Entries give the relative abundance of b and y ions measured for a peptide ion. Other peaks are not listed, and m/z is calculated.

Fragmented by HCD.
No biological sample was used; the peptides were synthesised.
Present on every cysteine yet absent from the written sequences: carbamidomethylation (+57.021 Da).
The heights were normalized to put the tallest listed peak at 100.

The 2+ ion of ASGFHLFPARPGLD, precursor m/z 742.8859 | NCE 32
216.098 2 b3
363.166 2 b4
401.203 14 y4
500.225 37 b5
542.788 3 b10^2+
557.304 3 y5
561.806 17 y10^2+
613.309 32 b6
619.825 4 b12^2+
663.851 2 y12^2+
676.367 3 b13^2+
707.367 6 y13^2+
725.394 96 y7
760.378 18 b7
872.462 100 y8
985.547 77 y9
1084.569 4 b10
1122.605 22 y10

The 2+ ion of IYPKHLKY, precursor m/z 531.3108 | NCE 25
182.081 3 y1
277.155 30 b2
310.176 5 y2
393.237 55 y6^2+
423.260 1 y3
440.774 12 b7^2+
474.769 17 y7^2+
560.319 5 y4
639.361 2 b5
688.414 2 y5
752.445 4 b6
785.467 100 y6
880.540 1 b7
948.530 4 y7

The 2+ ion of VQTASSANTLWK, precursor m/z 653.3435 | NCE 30
147.113 18 y1
228.134 75 b2
329.182 18 b3
333.192 20 y2
400.219 1 b4
446.276 5 y3
487.251 1 b5
547.324 6 y4
574.283 2 b6
661.367 8 y5
732.404 16 y6
819.436 22 y7
906.468 41 y8
977.505 35 y9
1078.553 100 y10
1159.574 2 b11

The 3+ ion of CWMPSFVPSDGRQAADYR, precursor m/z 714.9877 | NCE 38
175.119 32 y1
338.182 100 y2
347.117 37 b2
468.736 16 y8^2+
478.158 4 b3
618.292 14 y11^2+
667.826 2 y12^2+
723.342 4 y6
741.360 3 y13^2+
784.876 7 y14^2+
833.403 32 y15^2+
898.923 3 y16^2+

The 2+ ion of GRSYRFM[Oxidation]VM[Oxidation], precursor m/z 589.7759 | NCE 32
166.053 100 y1
214.130 24 b2
265.122 30 y2
301.162 6 b3
310.667 16 b5^2+
384.201 11 b6^2+
412.157 4 y3
457.719 9 b7^2+
464.225 7 b4
507.253 26 b8^2+
620.326 6 b5
965.422 17 y7

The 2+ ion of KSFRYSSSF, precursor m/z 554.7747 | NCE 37
166.086 47 y1
216.134 2 b2
253.118 23 y2
340.150 1 y3
363.203 1 b3
385.203 2 b6^2+
428.719 3 b7^2+
472.235 3 b8^2+
519.304 4 b4
590.246 1 y5
746.347 11 y6
769.399 5 b6
856.431 7 b7
893.415 26 y7
943.463 6 b8
980.447 100 y8

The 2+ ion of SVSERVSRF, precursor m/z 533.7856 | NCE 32
166.086 13 y1
187.108 66 b2
274.140 11 b3
322.187 5 y2
332.698 56 y5^2+
397.219 7 y6^2+
409.219 17 y3
440.735 11 y7^2+
451.246 100 b8^2+
490.270 6 y8^2+
508.288 30 y4
559.283 16 b5
658.352 10 b6
745.384 12 b7
880.464 5 y7

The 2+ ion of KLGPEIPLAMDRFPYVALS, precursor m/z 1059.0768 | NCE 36
219.134 9 y2
242.186 17 b2
290.171 2 y3
299.208 21 b3
396.261 2 b4
525.303 31 b5
638.387 88 b6
649.356 6 y6
661.368 3 b12^2+
734.903 3 b13^2+
735.440 4 b7
783.429 3 b14^2+
796.424 4 y7
848.524 5 b8
864.961 10 b15^2+
914.495 15 b16^2+
919.561 4 b9
938.487 2 y17^2+
950.013 26 b17^2+
952.525 35 y8
1006.556 17 b18^2+
1067.552 7 y9
1165.629 6 b11
1198.593 13 y10
1269.630 12 y11
1382.714 6 y12
1479.766 100 y13
1592.850 4 y14

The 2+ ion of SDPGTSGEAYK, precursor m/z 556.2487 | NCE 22
147.113 1 y1
203.066 5 b2
300.119 1 b3
310.176 1 y2
357.140 1 b4
381.213 1 y3
455.219 100 y9^2+
458.188 1 b5
512.733 1 y10^2+
545.220 1 b6
567.277 1 y5
654.309 2 y6
731.284 1 b8
755.357 1 y7
802.321 1 b9
812.378 2 y8
909.431 6 y9
965.385 1 b10
1024.458 1 y10

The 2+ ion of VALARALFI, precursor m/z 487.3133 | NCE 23
132.102 90 y1
171.113 59 b2
279.170 51 y2
690.430 59 y6
695.456 83 b7
803.514 100 y7
842.525 52 b8

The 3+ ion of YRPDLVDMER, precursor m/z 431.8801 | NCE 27
175.119 11 y1
218.105 1 y3^2+
266.629 3 b4^2+
275.618 1 y4^2+
304.162 9 y2
320.172 5 b2
323.171 4 b5^2+
372.706 3 b6^2+
430.219 1 b7^2+
435.202 29 y3
487.734 1 y8^2+
532.251 60 b4
550.229 100 y4
645.336 81 b5
649.297 22 y5
744.404 4 b6
762.381 1 y6
859.431 3 b7
877.408 1 y7